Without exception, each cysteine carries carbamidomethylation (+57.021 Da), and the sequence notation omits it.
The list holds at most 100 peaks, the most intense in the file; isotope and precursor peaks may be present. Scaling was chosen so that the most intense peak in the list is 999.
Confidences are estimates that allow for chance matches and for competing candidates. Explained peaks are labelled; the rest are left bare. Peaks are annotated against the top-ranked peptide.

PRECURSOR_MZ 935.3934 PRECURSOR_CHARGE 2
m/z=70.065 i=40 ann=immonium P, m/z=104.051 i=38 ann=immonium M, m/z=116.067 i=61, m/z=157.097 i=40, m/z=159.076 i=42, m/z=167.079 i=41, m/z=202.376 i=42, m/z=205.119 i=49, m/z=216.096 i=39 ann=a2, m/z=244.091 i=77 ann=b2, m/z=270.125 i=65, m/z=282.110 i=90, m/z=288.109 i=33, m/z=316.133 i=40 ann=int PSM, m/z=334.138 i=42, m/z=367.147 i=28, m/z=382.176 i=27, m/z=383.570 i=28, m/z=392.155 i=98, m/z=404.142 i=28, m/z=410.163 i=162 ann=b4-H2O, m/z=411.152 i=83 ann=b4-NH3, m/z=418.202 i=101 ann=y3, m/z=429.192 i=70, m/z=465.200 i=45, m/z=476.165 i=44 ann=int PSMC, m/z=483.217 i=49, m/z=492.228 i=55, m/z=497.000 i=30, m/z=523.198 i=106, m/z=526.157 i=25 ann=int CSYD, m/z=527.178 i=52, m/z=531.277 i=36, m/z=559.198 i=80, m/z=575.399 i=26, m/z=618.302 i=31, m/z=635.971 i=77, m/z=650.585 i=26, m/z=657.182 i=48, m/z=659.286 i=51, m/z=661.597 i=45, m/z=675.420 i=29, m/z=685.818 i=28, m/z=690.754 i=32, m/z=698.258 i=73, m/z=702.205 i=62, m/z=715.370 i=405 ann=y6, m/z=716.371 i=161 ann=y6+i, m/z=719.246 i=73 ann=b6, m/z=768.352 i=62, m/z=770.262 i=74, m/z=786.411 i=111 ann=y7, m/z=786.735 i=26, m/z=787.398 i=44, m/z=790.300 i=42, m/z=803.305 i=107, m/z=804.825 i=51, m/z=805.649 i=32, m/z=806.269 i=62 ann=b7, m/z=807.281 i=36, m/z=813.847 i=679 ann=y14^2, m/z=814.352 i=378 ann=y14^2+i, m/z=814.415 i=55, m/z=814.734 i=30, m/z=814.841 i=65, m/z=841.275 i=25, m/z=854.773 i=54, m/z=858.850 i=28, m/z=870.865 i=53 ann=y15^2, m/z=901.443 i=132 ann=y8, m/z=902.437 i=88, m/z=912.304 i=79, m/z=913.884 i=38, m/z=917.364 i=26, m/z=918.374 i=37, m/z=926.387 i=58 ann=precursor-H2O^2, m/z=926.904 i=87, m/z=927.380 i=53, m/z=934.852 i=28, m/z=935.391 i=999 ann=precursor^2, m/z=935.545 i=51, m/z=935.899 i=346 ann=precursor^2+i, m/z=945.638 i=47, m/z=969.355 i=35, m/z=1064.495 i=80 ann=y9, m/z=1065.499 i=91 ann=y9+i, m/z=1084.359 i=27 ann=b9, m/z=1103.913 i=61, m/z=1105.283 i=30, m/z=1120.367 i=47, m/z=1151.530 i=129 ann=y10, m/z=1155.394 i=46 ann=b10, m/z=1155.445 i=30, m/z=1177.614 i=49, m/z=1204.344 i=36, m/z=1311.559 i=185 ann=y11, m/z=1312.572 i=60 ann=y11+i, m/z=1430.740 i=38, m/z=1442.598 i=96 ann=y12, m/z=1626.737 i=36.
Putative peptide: ENPSMCSYDAPSINER [confident]
Modified residues: only the fixed ones
Elemental formula: C75H116N22O30S2
Calculated mass: 1868.7669 Da
Bonds covered: 10 of 15
From protein: Stilbene synthase 4 (STS4, A0A1B2LQU7)
Residues: 85-100
Measured neutral mass: 1868.772 Da
Residues the ladder does not order: P3-S4, P11-I13, N14-R16

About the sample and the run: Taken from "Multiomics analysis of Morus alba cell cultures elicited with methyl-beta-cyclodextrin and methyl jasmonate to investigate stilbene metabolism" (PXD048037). Derived from Morus alba. The sample: material: suspension culture cells; extract: total protein, phenol extraction, tryptic digest. Digestion of the proteins employed trypsin. Instrument: 6550 iFunnel Q-TOF LC/MS, CID.